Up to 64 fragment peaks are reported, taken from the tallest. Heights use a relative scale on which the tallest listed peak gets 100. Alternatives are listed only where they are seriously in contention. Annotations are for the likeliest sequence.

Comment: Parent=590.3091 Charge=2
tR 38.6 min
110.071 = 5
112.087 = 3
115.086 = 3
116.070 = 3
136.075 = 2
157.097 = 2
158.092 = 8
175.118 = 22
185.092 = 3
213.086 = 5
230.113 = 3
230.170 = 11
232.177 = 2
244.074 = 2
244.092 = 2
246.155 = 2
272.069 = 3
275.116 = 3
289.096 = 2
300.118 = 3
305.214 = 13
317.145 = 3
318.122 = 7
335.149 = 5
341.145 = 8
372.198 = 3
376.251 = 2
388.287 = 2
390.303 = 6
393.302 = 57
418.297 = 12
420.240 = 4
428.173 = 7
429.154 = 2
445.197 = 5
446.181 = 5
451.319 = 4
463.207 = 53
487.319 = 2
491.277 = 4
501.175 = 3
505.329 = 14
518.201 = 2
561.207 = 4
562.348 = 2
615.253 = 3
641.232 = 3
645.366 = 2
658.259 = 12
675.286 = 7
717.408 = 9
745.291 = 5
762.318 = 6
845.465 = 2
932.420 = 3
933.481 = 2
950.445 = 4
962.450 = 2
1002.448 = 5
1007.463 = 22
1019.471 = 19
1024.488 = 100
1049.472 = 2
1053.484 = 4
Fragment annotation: 175.118 -> y1 +R, 335.149 -> y2 +C[Carbamidomethyl], 463.207 -> y3 +Q, 675.286 -> y5 +PD, 762.318 -> y6 +S, 418.297 -> b1 +[TMTpro]-L, 505.329 -> b2 +S, 717.408 -> b4 +PD, 845.465 -> b5 +Q, 158.092 -> y1-NH3, 318.122 -> y2-NH3, 445.197 -> y3-H2O, 446.181 -> y3-NH3, 561.207 -> y4-NH3, 658.259 -> y5-NH3, 745.291 -> y6-NH3, 487.319 -> b2-H2O, 390.303 -> a1, 300.118 -> internal SPD, 341.145 -> internal PDQ, 428.173 -> internal SPDQ, 501.175 -> internal PDQC[Carbamidomethyl], 112.087 -> imm(R-NH3), 305.214 -> whole tag
Leading candidate: [TMTpro]-LSPDQC[Carbamidomethyl]R
Match confidence: secure
Alternatives: none
Chemical formula: C42[13C]7H83N13[15N]2O16S
Precursor mass error: -0.2 ppm
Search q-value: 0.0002
Protein match: Acylamino-acid-releasing enzyme (Apeh, Q8R146)
Location: 307-313
Organism: Mus musculus
Stretches of unproven order: P3-D4

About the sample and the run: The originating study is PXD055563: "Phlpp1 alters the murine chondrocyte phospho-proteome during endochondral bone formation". Species sampled: Mus musculus. Sample details: material: chondrocytes; extract: total protein (unenriched); fraction: 11. Cleavage enzyme: trypsin. Recorded on Orbitrap Fusion Lumos.